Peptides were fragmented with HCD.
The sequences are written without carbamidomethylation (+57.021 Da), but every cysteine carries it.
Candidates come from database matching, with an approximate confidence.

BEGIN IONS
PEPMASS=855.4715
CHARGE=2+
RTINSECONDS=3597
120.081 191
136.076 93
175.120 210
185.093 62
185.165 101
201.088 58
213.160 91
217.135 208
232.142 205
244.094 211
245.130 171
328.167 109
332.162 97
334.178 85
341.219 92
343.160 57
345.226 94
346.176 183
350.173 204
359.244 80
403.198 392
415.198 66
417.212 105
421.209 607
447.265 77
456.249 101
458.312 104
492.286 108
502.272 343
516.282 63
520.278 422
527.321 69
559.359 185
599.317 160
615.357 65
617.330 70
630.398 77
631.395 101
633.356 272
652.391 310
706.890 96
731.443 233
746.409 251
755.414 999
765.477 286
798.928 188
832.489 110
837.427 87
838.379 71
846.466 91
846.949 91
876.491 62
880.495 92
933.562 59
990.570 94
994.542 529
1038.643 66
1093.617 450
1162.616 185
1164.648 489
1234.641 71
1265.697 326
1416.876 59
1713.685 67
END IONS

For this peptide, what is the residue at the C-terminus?
Arginine, symbol R.

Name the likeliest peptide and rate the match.
  ISPFTAVNDLGHLLGR 99%

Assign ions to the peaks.
F immonium (120.08) | y1 (175.12) | SP internal (185.09) | PF-CO internal (217.14) | y2 (232.14) | PF internal (245.13) | PFT-H2O internal (328.17) | SPF internal (332.16) | NDL internal (343.16) | y3 (345.23) | PFT internal (346.18) | PFTA internal (417.21) | y4 (458.31) | PFTAV internal (516.28) | b6-H2O (599.32) | b6 (617.33) | y12^2+ (633.36) | y6 (652.39) | y13^2+ (706.89) | y14-H2O^2+ (746.41) | y14^2+ (755.41) | y7 (765.48) | y15^2+ (798.93) | parent-H2O^2+ (846.47) | parent-NH3^2+ (846.95) | y8 (880.50) | y9 (994.54) | y10 (1093.62) | y11 (1164.65) | b12-H2O (1234.64) | y12 (1265.70)

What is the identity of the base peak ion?
The identity of the m/z 755.414 peak is y14^2+: the last 14 residues (PFTAVNDLGHLLGR), charge 2+.

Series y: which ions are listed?
y1, y2, y3, y4, y6, y7, y8, y9, y10, y11, y12, y13, y14 and y15.